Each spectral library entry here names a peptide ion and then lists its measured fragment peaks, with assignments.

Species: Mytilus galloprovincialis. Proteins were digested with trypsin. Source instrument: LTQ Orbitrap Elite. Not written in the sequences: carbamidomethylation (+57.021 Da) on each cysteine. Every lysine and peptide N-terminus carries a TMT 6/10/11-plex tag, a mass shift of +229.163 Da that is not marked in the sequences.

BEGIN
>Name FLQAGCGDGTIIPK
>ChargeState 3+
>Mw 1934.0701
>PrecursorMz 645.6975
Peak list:
110.071[54] 120.081[27](Imm-F) 133.043[96](Imm-C(cam)) 136.076[34] 138.355[26]
155.081[24] 169.134[29] 188.160[20] 210.616[24] 218.059[21](internal-GC)
226.155[59] 230.170[395](whole tag) 242.151[20](internal-LQ) 248.181[44] 253.241[246]
253.254[211] 255.248[345] 255.261[207] 256.093[43] 257.255[162]
259.262[118] 259.274[137] 261.268[145] 289.206[25] 309.695[21]
331.126[24](internal-GDGT) 333.087[42](internal-CGD) 349.245[40](a1) 376.275[235](y1) 377.239[180](b1)
423.418[22] 462.330[26](a2) 473.328[1000](y2) 490.323[221](b2) 507.350[45]
523.569[31] 586.413[58](y3) 590.387[37](a3) 605.447[31] 615.361[29]
618.380[387](b3) 619.151[36] 658.676[29] 661.424[42](a4) 672.392[24](b4-17)
689.417[147](b4) 722.007[26] 724.420[30] 738.949[26] 746.440[159](b5)
878.467[26] 906.467[46](b6) 923.139[26] 1020.527[31] 1028.573[29]
1052.403[38] 1060.560[32] 1078.514[98](b8) 1129.884[29] 1219.575[41]
1471.811[31] 1526.584[35] 1799.540[38] 1930.583[52]
END
ID confidence: 0.99

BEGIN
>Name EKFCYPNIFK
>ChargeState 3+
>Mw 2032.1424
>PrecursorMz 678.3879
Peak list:
110.071[124] 120.081[107](Imm-F) 136.076[105](Imm-Y) 173.150[48] 183.149[26]
184.108[33] 186.153[53] 188.160[69] 212.103[141] 221.159[29]
230.170[763](whole tag) 248.180[91] 253.242[785] 253.254[841] 255.248[1000]
255.261[766] 257.255[847] 259.262[667] 259.274[693] 261.268[792]
313.243[38] 325.187[73](internal-PNI) 330.269[28] 331.218[65](a1) 344.741[40]
351.311[31] 359.212[106](b1) 376.238[27] 376.275[334](y1) 418.276[50]
432.272[38](b3^2) 457.266[93] 489.360[56] 515.335[26] 523.344[320](y2)
561.353[29] 636.429[131](y3) 646.407[28] 706.409[33] 709.416[29]
716.467[26](b2) 750.469[130](y4) 761.432[33] 789.471[31] 835.535[38](a3)
838.443[62] 847.523[345](y5) 863.532[54](b3) 865.430[26] 932.551[109]
995.573[314](a4) 1000.500[29] 1001.512[80] 1002.499[37] 1003.510[79]
1023.570[333](b4) 1031.503[55] 1158.635[370](a5) 1186.621[203](b5) 1397.695[35]
1397.726[146](b7) 1668.950[31] 1721.862[26] 1758.773[27]
END
ID confidence: 0.99

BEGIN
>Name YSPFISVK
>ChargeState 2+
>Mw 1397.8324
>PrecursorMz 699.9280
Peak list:
110.072[99] 120.082[84](Imm-F) 136.077[43](Imm-Y) 157.098[31] 173.151[61]
175.120[35] 175.157[16] 185.093[50] 186.154[74] 197.130[22]
201.124[14] 217.135[98] 229.168[25] 229.188[14] 230.172[1000](whole tag)
245.130[125] 248.182[185] 251.249[670] 253.243[632] 253.256[628]
255.250[822] 255.263[579] 257.257[596] 259.264[482] 259.276[678]
314.152[14](internal-SPF-18) 315.261[20] 317.177[20] 332.163[98](internal-SPF) 351.314[41]
358.215[39](internal-PFI) 365.241[261](a1) 375.314[86] 376.278[237](y1) 393.236[284](b1)
417.253[23] 427.238[38] 436.277[23] 450.258[29] 452.273[146](a2)
462.258[45](b2-18) 475.347[105](y2) 480.268[267](b2) 515.318[15] 532.280[17]
562.380[250](y3) 661.433[20] 675.465[98](y4) 696.396[138](a4) 724.392[193](b4)
809.481[89](a5) 822.535[47](y5) 837.476[87](b5) 906.499[25](b6-18) 919.585[130](y6)
924.507[58](b6) 925.499[19] 1006.623[33](y7) 1007.610[15] 1169.666[22]
1240.701[18] 1241.719[103] 1243.734[24] 1244.737[25]
END
ID confidence: 0.99

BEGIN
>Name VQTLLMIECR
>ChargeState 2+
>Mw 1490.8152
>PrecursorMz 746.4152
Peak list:
104.053[46](Imm-M) 110.071[131] 112.087[37](Imm-R-17) 120.081[58] 133.043[45](Imm-C(cam))
136.076[39] 158.092[79](y1-17) 173.149[47] 175.119[240](y1) 186.153[84]
188.160[78] 212.103[58] 215.139[65] 217.137[89] 227.176[44]
230.113[96] 230.170[1000](whole tag) 245.132[57] 248.181[111] 251.247[549]
253.242[498] 253.254[547] 255.248[656] 255.261[490] 257.255[406]
259.261[308] 259.274[326] 261.269[327] 272.070[36] 301.244[289](a1)
315.259[47] 318.123[163](y2-17) 325.187[57](internal-QTL-18) 328.223[62](internal-TLL) 329.239[226](b1)
335.149[364](y2) 343.197[78](internal-QTL) 343.254[59] 351.312[39] 376.275[35]
447.165[36](y3-17) 456.281[53](internal-QTLL) 456.337[44] 457.297[150](b2) 530.350[92](a3)
540.333[49](b3-18) 558.344[280](b3) 577.276[53](y4) 643.433[75](a4) 671.429[367](b4)
708.315[77](y5) 756.516[35](a5) 784.512[381](b5) 821.400[82](y6) 915.553[152](b6)
934.486[66](y7) 1035.533[67](y8) 1163.591[176](y9) 1262.657[55] 1292.676[47]
1333.694[54] 1334.697[234] 1336.700[354] 1491.818[101](p)
END
ID confidence: 0.99

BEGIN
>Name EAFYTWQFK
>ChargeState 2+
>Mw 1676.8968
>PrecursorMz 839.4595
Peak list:
110.071[277] 120.081[45](Imm-F) 133.043[26] 173.129[33] 175.119[57]
183.150[29] 226.119[26] 230.170[222](whole tag) 248.180[171] 253.242[149]
253.254[321] 255.248[143] 255.261[134] 257.255[159] 259.262[158]
259.274[88] 261.268[147] 331.219[38](a1) 359.213[72](b1) 376.275[100](y1)
402.256[26](a2) 423.135[27] 430.249[72](b2) 523.344[95](y2) 528.334[131]
568.346[31] 577.319[116](b3) 577.786[26] 585.372[186] 604.387[29]
618.365[30] 627.808[36] 631.379[31] 651.404[64](y3) 659.377[56]
698.454[26] 712.385[29](a4) 716.396[229] 740.385[69](b4) 785.486[159]
830.943[36](p-17^2) 837.478[42](y4) 841.427[99](b5) 853.454[27] 857.498[30]
884.555[41] 938.530[86](y5) 946.488[54] 968.479[73] 985.604[84]
1027.505[28](b6) 1101.588[87](y6) 1155.560[75](b7) 1210.710[63] 1236.595[111]
1248.654[56](y7) 1319.692[49](y8) 1367.690[46] 1519.770[73] 1520.773[82]
1522.777[168] 1677.904[1000](p) 1789.816[72] 2067.190[208]
END
ID confidence: 0.99

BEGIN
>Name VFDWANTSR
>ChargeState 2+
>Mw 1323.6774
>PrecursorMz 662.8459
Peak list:
110.071[79] 112.087[42](Imm-R-17) 116.070[43] 120.081[87](Imm-F) 158.092[104](y1-17)
173.150[44] 175.119[241](y1) 186.153[63] 188.160[82] 216.098[30]
229.167[30] 230.170[1000](whole tag) 245.124[85](y2-17) 248.180[68] 251.247[698]
253.241[710] 253.254[688] 255.248[866] 255.261[615] 257.255[530]
258.123[47] 259.261[495] 259.274[537] 261.268[540] 262.151[80](y2)
263.102[44] 274.119[39] 301.244[226](a1) 302.113[54] 317.176[415]
329.238[156](b1) 333.215[35] 346.171[36](y3-17) 351.311[42] 361.210[42]
363.199[35](y3) 371.166[32] 372.165[30](internal-WAN) 376.275[87] 443.186[31]
449.180[62](internal-FDW) 459.249[32] 460.214[57](y4-17) 476.306[72](b2) 477.239[32](y4)
490.251[93] 548.279[57](y5) 589.321[56] 591.333[600](b3) 700.299[31]
716.343[37](y6-18) 719.387[38] 734.357[484](y6) 749.416[69](a4) 777.412[159](b4)
848.447[163](b5) 849.376[58](y7) 962.482[39] 996.452[123](y8) 1150.520[37]
1152.526[34] 1166.537[37] 1167.553[223] 1169.563[222]
END
ID confidence: 0.99